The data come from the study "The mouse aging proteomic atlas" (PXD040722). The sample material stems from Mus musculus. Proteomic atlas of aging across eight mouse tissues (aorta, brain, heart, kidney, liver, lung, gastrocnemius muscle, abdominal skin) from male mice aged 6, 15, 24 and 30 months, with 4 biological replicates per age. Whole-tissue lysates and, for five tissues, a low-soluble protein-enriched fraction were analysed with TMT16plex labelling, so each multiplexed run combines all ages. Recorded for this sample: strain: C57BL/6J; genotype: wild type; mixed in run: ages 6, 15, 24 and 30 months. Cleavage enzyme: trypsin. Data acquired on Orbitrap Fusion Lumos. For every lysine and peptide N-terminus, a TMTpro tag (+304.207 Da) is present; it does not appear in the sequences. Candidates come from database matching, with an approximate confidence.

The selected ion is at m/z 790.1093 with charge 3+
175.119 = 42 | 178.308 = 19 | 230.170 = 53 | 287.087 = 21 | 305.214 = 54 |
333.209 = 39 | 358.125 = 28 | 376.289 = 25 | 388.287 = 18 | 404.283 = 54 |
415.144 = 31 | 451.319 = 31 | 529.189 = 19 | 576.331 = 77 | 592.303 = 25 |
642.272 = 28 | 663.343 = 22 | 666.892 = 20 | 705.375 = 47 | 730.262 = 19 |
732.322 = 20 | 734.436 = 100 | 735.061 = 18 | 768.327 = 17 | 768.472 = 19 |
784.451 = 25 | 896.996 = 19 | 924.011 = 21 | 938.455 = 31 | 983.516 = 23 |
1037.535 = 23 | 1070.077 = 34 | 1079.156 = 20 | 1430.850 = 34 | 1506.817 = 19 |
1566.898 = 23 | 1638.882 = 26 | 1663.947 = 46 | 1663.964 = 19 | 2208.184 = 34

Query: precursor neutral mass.
Subtract 1.00728 from the m/z and multiply the result by 3: 2367.306 Da.

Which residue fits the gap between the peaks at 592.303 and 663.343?
Spacing 71.040 -> alanine (A), residue mass 71.037.

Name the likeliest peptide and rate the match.
VGDEPPKVFQASTQTR, 0.99

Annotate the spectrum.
{"175.119": "y1", "305.214": "tag ion", "376.289": "a1", "404.283": "b1", "576.331": "b3", "592.303": "y5", "663.343": "y6", "705.375": "b4", "896.996": "y13^2", "924.011": "b12-17^2", "1037.535": "y9", "1430.850": "b8", "1566.898": "y11", "1663.947": "y12"}

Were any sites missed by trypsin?
Cleavage was missed after K7, for a total of 1.

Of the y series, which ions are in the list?
y1, y5, y6, y9, y11, y12 and y13.

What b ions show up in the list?
b1, b3, b4 and b8.

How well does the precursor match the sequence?
The calculated m/z is 790.1087, so the error is +0.7 ppm.